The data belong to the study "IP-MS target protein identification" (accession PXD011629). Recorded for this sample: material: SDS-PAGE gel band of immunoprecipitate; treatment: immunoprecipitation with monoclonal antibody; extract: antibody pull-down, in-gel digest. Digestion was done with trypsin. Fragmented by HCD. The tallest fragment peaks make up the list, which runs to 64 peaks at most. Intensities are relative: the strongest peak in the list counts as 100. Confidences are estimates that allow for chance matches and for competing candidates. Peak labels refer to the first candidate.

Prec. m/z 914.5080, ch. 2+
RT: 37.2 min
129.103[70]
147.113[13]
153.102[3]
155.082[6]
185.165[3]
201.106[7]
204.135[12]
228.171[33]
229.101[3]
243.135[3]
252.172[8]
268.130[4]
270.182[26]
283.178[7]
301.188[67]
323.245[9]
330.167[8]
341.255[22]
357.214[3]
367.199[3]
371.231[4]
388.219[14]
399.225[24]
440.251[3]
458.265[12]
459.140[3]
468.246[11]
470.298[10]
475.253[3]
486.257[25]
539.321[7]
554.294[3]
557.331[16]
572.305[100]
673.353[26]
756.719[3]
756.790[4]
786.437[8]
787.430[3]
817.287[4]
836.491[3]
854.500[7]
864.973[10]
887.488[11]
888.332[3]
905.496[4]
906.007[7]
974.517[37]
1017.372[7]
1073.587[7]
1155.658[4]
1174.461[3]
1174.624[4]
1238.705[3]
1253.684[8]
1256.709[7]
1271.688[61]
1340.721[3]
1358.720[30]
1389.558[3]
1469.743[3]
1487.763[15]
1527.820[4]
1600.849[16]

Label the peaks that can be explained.
129.103,y1-H2O
147.113,y1
155.082,internal PG
204.135,y2
228.171,b2
243.135,internal LE
283.178,y3-H2O
301.188,y3
323.245,b3-H2O
330.167,internal LES
341.255,b3
371.231,internal KLE
388.219,y4
399.225,internal LTPS
458.265,internal KLES
470.298,b4
475.253,y5
486.257,internal PTVST
539.321,b5-H2O
554.294,y6-H2O
557.331,b5
572.305,y6
673.353,y7
786.437,y8
836.491,b8-H2O
854.500,b8
864.973,y17++
887.488,y9
905.496,precursor-H2O++
974.517,y10
1073.587,y11
1155.658,b11
1174.624,y12
1238.705,b12-H2O
1253.684,y13-H2O
1256.709,b12
1271.688,y13
1358.720,y14
1469.743,y15-H2O
1487.763,y15
1527.820,b15
1600.849,y16

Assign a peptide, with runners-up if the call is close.
VKLESPTVSTLTPSSPGK [very strong]

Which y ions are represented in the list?
y1, y2, y3, y4, y5, y6, y7, y8, y9, y10, y11, y12, y13, y14, y15, y16 and y17.

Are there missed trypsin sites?
1 missed: after K2.